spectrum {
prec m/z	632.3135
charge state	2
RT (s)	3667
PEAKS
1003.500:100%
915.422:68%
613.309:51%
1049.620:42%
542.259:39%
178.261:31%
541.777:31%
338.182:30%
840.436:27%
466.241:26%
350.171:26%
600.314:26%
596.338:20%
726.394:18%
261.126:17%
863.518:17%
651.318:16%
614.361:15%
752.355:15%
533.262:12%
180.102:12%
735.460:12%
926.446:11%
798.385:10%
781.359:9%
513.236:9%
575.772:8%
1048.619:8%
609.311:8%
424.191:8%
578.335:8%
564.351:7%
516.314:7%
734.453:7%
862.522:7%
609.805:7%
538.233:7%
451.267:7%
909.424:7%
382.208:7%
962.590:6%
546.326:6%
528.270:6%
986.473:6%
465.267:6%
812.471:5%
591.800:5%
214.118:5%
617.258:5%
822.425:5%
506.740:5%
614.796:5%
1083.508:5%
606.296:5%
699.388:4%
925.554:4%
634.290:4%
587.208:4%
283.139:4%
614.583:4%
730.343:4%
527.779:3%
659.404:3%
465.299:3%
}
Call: IM(ox)YNLFQRY
Est. probability: 99%
Could also be: n/a
PTMs: oxidation on M2 | Molecular formula: C59H86N14O15S | Calculated monoisotopic mass: 1262.6118 Da | Matched intensity: 47% | Bond coverage: 8 of 8 | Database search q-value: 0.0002 | Protein match: Unconventional myosin-X (MYO10, Q9HD67) | Species: Homo sapiens | Stretches of unproven order: none
Fragment ions:
1003.500	y7
613.309	y4
541.777	b8²⁺
338.182	y2
840.436	y6
466.241	y3
600.314	parent-CH4SO²⁺
726.394	y5
261.126	b2
651.318	b5
533.262	b8-NH3²⁺
926.446	b7
798.385	b6
781.359	b6-NH3
575.772	y8²⁺
424.191	b3
538.233	b4
909.424	b7-NH3
986.473	y7-NH3
634.290	b5-NH3

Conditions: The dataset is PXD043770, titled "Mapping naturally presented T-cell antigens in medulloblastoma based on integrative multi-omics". Derived from Homo sapiens. Conditions of this sample: material: brain tumor tissue; clinical group: medulloblastoma; extract: HLA class I immunoprecipitation (W6/32). The experiment did not involve protease digestion of the sample. Fragmentation by CID; spectra measured on Orbitrap Fusion Lumos.